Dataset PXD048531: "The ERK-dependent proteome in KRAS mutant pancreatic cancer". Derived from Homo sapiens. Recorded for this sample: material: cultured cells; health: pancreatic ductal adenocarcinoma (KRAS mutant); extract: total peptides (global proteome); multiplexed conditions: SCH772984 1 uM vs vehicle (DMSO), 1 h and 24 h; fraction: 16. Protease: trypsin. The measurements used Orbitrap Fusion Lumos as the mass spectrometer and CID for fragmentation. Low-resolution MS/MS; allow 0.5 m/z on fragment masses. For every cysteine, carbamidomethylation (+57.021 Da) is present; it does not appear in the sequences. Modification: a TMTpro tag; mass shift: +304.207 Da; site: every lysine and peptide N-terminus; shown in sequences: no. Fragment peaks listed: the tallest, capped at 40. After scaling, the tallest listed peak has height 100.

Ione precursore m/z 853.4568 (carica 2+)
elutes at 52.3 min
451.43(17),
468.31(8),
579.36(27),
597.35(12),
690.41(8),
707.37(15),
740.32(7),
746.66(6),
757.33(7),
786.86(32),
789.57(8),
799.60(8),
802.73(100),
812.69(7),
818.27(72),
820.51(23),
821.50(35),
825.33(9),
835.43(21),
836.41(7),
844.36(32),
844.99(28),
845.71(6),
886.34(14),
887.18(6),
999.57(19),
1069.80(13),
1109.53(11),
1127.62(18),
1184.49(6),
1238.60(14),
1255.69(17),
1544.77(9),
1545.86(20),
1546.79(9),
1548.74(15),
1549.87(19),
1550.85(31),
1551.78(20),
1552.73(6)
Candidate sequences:
  YECELQGAK (prob. 99%)
PTMs: only the fixed ones
Molecular formula: C62[13C]14H122N14[15N]4O23S
Calculated mass: 1704.9002 Da
Backbone bonds with an ion: 8 of 8
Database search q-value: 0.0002
Protein: Breast cancer metastasis-suppressor 1 (BRMS1, Q9HCU9)
Organism: Homo sapiens
Peak annotations: 451.43 y1; 468.31 b1; 579.36 y3 or b2-18; 597.35 b2; 690.41 y4-17; 707.37 y4; 740.32 b3-17; 757.33 b3; 820.51 y5; 844.36 p-18^2; 886.34 b4; 887.18 b4 M+1; 999.57 b5; 1109.53 y7 or b6-18; 1127.62 b6; 1184.49 b7; 1238.60 y8; 1255.69 b8